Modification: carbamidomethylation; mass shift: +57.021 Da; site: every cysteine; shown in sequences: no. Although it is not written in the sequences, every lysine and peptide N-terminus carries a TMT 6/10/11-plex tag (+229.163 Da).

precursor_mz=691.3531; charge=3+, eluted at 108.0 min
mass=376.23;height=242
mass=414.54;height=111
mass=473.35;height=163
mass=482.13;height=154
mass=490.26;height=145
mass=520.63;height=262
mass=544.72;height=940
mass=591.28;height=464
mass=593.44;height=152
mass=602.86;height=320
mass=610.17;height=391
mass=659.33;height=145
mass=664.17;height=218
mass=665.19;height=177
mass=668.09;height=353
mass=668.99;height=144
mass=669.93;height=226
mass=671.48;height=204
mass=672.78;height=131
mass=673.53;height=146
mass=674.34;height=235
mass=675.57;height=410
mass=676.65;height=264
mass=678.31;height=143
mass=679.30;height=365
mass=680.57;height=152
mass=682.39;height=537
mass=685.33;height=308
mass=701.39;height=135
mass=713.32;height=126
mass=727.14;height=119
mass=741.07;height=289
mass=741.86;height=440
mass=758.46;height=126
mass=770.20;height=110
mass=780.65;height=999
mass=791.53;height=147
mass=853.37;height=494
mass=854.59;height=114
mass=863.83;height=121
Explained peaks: 376.23 = y1 +K, 490.26 = y2 +N, 591.28 = y3 +T, 853.37 = y5 +N(deam)F, 544.72 = b7++, 610.17 = b8++ +M, 668.09 = b9++ +N(deam), 685.33 = prec-H2O+++
Possible sequences:
- QGHIYMEMN(deam)FTNK: leaning
- QGHIYMEMNFTNK via the M+1 peak: doubtful
Deamidation and a 13C precursor both add about 1 Da.

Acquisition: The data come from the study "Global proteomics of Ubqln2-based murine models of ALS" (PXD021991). The study covers Homo sapiens and Mus musculus. Experimental condition: material: hippocampus; tmt channels: Ubqln2 knockout and wild type littermates mixed; method: TMT10-plex SPS-MS3, Orbitrap Fusion; fraction: 8. Proteins were cut into peptides with trypsin. Fragmentation: CID. MS2 resolution: low (0.5 m/z tolerance).